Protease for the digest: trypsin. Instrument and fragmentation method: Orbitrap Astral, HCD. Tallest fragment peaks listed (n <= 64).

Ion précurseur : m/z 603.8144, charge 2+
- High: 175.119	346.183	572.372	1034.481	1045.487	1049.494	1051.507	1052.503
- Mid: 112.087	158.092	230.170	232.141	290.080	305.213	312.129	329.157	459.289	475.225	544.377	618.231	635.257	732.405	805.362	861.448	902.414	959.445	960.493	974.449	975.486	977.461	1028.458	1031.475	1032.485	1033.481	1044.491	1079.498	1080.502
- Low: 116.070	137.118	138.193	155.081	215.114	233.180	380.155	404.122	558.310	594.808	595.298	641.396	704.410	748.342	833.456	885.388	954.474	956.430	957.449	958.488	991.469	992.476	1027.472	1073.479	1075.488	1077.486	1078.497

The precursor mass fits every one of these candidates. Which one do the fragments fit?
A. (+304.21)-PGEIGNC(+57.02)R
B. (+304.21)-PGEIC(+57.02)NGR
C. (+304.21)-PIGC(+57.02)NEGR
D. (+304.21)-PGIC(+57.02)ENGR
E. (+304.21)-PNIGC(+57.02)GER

D, namely (+304.21)-PGIC(+57.02)ENGR. Counting the matched b and y ions gives 4 for A, 8 for B, 8 for C, 12 for D and 2 for E.

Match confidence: 99%
Explained peaks:
175.119  y1
232.141  y2
346.183  y3
475.225  y4
635.257  y5
748.342  y6
805.362  y7
459.289  b2
572.372  b3
732.405  b4
861.448  b5
975.486  b6
158.092  y1-NH3
215.114  y2-NH3
329.157  y3-NH3
618.231  y5-NH3
544.377  a3
704.410  a4
833.456  a5
594.808  precursor-H2O^2+
595.298  precursor-NH3^2+
404.122  C(+57.02)EN internal
112.087  immonium R-NH3
305.213  intact tag